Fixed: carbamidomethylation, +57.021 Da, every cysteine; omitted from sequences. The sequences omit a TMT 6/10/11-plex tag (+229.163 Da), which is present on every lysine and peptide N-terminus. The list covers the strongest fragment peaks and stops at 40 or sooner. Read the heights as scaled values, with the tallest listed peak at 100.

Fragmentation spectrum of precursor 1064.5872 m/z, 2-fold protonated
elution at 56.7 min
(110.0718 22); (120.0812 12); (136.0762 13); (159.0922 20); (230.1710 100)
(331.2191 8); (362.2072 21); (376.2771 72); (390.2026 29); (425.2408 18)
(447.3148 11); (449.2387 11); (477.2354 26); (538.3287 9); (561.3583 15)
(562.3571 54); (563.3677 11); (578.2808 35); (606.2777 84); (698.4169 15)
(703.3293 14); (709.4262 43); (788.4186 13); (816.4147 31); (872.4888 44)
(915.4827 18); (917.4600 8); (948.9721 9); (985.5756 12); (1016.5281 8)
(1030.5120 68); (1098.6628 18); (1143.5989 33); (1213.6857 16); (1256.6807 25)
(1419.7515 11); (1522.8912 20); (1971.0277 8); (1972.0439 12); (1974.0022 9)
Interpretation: CSEPLVDLIYFWK
Posterior probability: 99%
Could also be: none found
Mods: only the fixed ones
Chemical formula: C96[13C]8H156N18[15N]2O25S
Explained intensity: 86%
Bonds covered: 12 of 12
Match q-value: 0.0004
Protein's organism: Homo sapiens
Order not fixed by the main ion series: none
Ion assignments: 120.0812 [imm F] | 136.0762 [imm Y] | 159.0922 [imm W] | 230.1710 [cleaved tag] | 362.2072 [a(1)] | 376.2771 [y(1)] | 390.2026 [b(1)] | 425.2408 [int(PLVD)] | 449.2387 [a(2)] | 477.2354 [b(2)] | 538.3287 [int(PLVDL)] | 562.3571 [y(2)] | 578.2808 [a(3)] | 606.2777 [b(3)] | 703.3293 [b(4)] | 709.4262 [y(3)] | 788.4186 [a(5)] | 816.4147 [b(5)] | 872.4888 [y(4)] | 915.4827 [b(6)] | 985.5756 [y(5)] | 1030.5120 [b(7)] | 1098.6628 [y(6)] | 1143.5989 [b(8)] | 1213.6857 [y(7)] | 1256.6807 [b(9)] | 1419.7515 [b(10)] | 1522.8912 [y(10)]

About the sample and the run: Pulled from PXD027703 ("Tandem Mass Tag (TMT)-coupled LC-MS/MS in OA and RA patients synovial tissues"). Organism of origin: Homo sapiens. Recorded for this sample: run type: fraction series; material: synovial tissue; mixed groups: rheumatoid arthritis pools and osteoarthritis pools; extract: high pH reversed-phase peptide fraction. The protease used was trypsin. Instrument: Q Exactive, HCD.